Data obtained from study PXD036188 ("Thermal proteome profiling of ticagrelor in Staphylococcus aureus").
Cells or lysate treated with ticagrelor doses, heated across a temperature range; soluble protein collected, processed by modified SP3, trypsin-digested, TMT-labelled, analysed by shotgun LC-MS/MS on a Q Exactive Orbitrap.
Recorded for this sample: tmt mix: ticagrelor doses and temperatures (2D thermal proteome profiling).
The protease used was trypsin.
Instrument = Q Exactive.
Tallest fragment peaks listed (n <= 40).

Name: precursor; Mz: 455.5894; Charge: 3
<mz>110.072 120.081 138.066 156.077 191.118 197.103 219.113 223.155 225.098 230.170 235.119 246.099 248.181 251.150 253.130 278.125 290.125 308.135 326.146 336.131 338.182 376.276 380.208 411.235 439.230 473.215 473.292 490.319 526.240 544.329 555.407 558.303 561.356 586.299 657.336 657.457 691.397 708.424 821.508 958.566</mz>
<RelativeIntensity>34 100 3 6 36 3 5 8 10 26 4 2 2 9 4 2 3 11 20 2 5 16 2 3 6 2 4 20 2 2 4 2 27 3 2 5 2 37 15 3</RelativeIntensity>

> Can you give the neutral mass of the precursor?
1363.746 Da [(m/z − 1.00728) × 3].

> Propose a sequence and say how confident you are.
- AFTSHLFANK[+229.1629] | high, 99%

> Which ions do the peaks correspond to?
376.276 is y1; 490.319 is y2; 561.356 is y3; 708.424 is y4; 821.508 is y5; 958.566 is y6; 219.113 is b2; 657.336 is b6; 473.292 is y2-NH3; 544.329 is y3-NH3; 691.397 is y4-NH3; 526.240 is b5-H2O; 191.118 is a2; 197.103 is SH-CO internal; 223.155 is HL-CO internal; 225.098 is SH internal; 251.150 is HL internal; 308.135 is TSH-H2O internal; 326.146 is TSH internal; 338.182 is SHL internal; 439.230 is TSHL internal; 473.215 is FTSH internal; 110.072 is Imm-H; 120.081 is Imm-F; 230.170 is intact tag

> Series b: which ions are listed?
b2 and b6.

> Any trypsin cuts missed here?
None were missed.

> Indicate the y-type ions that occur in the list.
y1, y2, y3, y4, y5 and y6.

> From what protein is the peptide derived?
Large ribosomal subunit protein bL35 (rpmI, P66275), residues 27 to 36.